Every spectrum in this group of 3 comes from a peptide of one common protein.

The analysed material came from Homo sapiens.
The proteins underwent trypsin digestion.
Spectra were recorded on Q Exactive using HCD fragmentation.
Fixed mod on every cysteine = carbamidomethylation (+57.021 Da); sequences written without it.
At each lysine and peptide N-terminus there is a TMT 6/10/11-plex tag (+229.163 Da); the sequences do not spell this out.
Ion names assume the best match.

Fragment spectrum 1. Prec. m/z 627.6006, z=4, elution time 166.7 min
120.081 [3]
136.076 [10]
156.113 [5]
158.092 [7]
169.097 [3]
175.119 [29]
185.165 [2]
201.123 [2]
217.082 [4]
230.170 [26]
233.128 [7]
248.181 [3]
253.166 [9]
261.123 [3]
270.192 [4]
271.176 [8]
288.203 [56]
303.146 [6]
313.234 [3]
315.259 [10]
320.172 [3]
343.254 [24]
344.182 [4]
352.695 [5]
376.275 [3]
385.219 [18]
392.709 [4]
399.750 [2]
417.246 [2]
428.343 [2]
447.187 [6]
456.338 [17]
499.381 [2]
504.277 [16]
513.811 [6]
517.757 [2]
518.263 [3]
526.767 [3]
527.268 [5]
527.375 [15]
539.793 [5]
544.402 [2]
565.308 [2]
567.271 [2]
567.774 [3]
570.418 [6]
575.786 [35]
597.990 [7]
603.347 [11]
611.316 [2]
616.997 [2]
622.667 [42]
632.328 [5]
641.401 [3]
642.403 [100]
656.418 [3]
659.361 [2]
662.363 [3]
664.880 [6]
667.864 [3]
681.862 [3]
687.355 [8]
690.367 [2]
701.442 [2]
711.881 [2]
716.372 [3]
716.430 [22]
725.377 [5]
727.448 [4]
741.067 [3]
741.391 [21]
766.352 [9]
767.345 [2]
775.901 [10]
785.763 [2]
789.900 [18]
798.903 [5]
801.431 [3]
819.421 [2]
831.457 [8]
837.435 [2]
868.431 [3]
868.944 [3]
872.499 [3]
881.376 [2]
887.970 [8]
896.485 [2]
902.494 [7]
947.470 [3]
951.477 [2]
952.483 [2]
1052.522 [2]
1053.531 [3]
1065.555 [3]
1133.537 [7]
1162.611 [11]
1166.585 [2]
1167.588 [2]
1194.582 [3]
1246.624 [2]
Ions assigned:
- y1, 175.119
- y2, 288.203
- y3, 417.246
- y4, 504.277
- y5, 603.347
- y6, 716.430
- y7, 831.457
- y8, 902.494
- y9, 1065.555
- y10, 1162.611
- y12^2+, 741.391
- y13^2+, 798.903
- y15^3+, 622.667
- b1, 343.254
- b2, 456.338
- b3, 527.375
- b4, 642.403
- b7^2+, 513.811
- b13^2+, 896.485
- b13^3+, 597.990
- y1-NH3, 158.092
- y2-H2O, 270.192
- y2-NH3, 271.176
- y13-H2O^2+, 789.900
- b9-NH3^2+, 664.880
- b13-NH3^2+, 887.970
- a1, 315.259
- a2, 428.343
- a3, 499.381
- SE internal, 217.082
- PY-CO internal, 233.128
- PY internal, 261.123
- YR internal, 320.172
- DIR internal, 385.219
- PYAD internal, 447.187
- imm. Y, 136.076
- whole tag, 230.170
ID: LLADIRDYRPYADLVSEIR
Est. probability: 0.99
Close rivals: nothing close

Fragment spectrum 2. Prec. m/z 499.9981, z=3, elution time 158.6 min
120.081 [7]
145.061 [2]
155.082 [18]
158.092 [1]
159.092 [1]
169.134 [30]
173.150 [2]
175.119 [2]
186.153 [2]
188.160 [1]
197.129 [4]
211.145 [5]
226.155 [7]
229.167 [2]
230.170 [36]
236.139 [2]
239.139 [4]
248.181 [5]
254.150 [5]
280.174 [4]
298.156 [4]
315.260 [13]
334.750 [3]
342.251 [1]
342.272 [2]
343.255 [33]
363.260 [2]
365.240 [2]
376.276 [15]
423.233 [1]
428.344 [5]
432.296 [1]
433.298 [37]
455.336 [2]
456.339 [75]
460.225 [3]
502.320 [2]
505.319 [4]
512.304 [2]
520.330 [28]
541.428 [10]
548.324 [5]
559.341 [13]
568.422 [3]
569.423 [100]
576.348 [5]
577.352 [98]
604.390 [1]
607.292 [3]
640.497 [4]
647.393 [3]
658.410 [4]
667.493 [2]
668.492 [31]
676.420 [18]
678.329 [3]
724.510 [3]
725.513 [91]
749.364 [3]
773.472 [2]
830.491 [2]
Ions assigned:
- y1, 376.276
- y2, 433.298
- y3, 520.330
- y4, 577.352
- y5, 676.420
- y6, 773.472
- y7, 830.491
- b1, 343.255
- b2, 456.339
- b3, 569.423
- b4, 668.492
- b5, 725.513
- y3-H2O, 502.320
- y4-H2O, 559.341
- y4-H2O^2+, 280.174
- y5-H2O, 658.410
- a1, 315.260
- a2, 428.344
- a3, 541.428
- a4, 640.497
- GS internal, 145.061
- GP internal, 155.082
- PV-CO internal, 169.134
- PV internal, 197.129
- VGP internal, 254.150
- whole tag, 230.170
ID: ILLVGPVGSGK
Est. probability: 0.99
Close rivals: nothing close

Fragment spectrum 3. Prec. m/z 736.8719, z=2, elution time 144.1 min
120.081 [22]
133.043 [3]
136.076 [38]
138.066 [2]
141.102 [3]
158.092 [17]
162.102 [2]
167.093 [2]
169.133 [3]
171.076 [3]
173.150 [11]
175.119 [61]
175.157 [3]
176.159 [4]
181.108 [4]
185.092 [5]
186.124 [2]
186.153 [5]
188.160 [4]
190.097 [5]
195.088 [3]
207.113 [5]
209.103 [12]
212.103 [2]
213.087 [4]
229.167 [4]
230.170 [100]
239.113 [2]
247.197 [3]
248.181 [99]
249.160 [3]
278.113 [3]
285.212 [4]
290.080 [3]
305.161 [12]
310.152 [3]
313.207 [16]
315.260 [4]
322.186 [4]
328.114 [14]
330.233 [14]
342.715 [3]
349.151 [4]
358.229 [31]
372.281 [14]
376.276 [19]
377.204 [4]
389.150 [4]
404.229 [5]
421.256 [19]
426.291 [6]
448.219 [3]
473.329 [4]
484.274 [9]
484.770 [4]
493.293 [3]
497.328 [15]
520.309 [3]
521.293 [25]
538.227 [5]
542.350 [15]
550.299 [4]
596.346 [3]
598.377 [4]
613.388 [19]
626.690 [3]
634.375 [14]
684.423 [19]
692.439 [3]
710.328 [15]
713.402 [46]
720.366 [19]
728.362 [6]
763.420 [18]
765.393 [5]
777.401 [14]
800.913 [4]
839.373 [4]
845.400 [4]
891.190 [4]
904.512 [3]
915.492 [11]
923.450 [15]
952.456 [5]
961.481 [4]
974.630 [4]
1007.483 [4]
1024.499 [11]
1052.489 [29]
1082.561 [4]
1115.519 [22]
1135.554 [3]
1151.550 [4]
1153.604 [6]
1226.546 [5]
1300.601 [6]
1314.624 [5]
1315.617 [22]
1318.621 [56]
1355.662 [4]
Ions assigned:
- y1, 175.119
- y2, 322.186
- y3, 421.256
- y4, 550.299
- y5, 710.328
- y6, 839.373
- y7, 952.456
- y8, 1115.519
- b1, 358.229
- b2, 521.293
- b3, 634.375
- b4, 763.420
- b5, 923.450
- b6, 1052.489
- y1-NH3, 158.092
- y2-NH3, 305.161
- y3-NH3, 404.229
- a1, 330.233
- a2, 493.293
- a6, 1024.499
- prec-NH3^2+, 728.362
- CEV internal, 389.150
- imm. F, 120.081
- imm. C(cam), 133.043
- imm. Y, 136.076
- whole tag, 230.170
ID: QYLECEVFR
Est. probability: 0.99
Close rivals: nothing close

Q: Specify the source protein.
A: Interferon-induced protein 44-like (IFI44L, Q53G44).

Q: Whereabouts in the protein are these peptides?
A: QYLECEVFR (149-157), LLADIRDYRPYADLVSEIR (181-199), ILLVGPVGSGK (200-210).

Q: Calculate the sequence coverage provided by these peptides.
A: 9% of the sequence (39 out of 452 residues).